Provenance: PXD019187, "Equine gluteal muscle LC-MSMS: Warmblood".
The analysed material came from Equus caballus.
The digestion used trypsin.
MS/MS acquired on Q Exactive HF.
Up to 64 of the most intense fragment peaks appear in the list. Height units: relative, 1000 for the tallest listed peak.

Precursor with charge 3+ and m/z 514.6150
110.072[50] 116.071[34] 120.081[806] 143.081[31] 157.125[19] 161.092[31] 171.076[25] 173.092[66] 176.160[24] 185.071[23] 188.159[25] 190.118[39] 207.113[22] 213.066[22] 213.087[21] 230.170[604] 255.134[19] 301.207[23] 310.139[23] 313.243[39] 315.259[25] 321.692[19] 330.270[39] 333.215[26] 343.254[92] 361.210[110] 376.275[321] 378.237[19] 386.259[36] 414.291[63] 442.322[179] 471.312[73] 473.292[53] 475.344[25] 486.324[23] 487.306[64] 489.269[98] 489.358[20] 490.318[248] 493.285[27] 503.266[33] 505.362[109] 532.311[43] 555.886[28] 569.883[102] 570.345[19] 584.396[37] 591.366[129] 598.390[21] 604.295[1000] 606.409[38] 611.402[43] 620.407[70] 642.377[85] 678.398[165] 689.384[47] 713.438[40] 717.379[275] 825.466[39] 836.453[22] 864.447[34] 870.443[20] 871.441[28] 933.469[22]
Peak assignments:
376.275: y1
490.318: y2
591.366: y3
678.398: y4
825.466: y5
361.210: b1
489.269: b2
604.295: b3
717.379: b4
864.447: b5
473.292: y2-17
933.469: b6-18
333.215: a1
689.384: a4
836.453: a5
120.081: Imm-F
230.170: intact tag
Candidate: (+229.16)-MQDLFSTNK(+229.16)
Reliability: 0.99
Chemical formula: C62[13C]8H114N14[15N]2O20S; Calculated monoisotopic mass: 1540.8325 Da; Error: -6.0 ppm; Observed mass: 1540.823 Da